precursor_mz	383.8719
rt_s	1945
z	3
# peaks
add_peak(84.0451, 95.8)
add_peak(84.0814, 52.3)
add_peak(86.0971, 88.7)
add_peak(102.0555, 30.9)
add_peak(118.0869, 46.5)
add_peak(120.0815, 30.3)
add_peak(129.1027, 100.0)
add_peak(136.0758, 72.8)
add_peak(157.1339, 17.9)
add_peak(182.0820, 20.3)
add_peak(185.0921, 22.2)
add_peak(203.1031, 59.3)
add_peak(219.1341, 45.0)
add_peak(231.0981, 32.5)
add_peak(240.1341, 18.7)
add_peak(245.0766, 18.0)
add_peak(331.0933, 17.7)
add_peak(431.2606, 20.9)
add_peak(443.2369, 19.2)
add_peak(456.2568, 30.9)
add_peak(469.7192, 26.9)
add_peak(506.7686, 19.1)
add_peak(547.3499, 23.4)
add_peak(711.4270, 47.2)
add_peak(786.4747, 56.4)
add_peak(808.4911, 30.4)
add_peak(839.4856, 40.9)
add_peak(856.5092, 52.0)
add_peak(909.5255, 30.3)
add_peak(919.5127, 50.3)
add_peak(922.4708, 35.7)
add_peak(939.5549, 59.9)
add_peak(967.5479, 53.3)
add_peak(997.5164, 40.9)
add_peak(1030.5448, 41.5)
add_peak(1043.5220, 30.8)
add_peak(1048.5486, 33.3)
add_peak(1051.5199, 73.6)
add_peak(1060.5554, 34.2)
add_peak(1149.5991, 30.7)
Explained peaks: 84.05 is E-H2O immonium, 86.10 is L/I immonium, 203.10 is a2, 786.47 is y7-H2O, 84.08 is K-NH3 immonium, 919.51 is y8, 118.09 is y1, 219.13 is y2, 1030.54 is y9-H2O, 1048.55 is y9, 231.10 is b2, 102.06 is E immonium, 1149.60 is precursor, 547.35 is y5
Possible sequences:
- TEDEKSKLTV | 0.98
Chemical formula: C48H84N12O20; Intensity explained: 42%; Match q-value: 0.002; Species: Homo sapiens; Neutral mass: 1148.594 Da; Order not fixed by the main ion series: D3-K5, S6-L8
Another precursor seems to contribute: ALRDVRQQY (3+), giving 182.08 is y1, 456.26 is b4, 711.43 is b6, 839.49 is b7, 967.55 is b8

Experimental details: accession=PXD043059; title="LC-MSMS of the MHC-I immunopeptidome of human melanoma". Species: Homo sapiens. A protease was not used on the sample before the peptides were measured. Source instrument: orbitrap.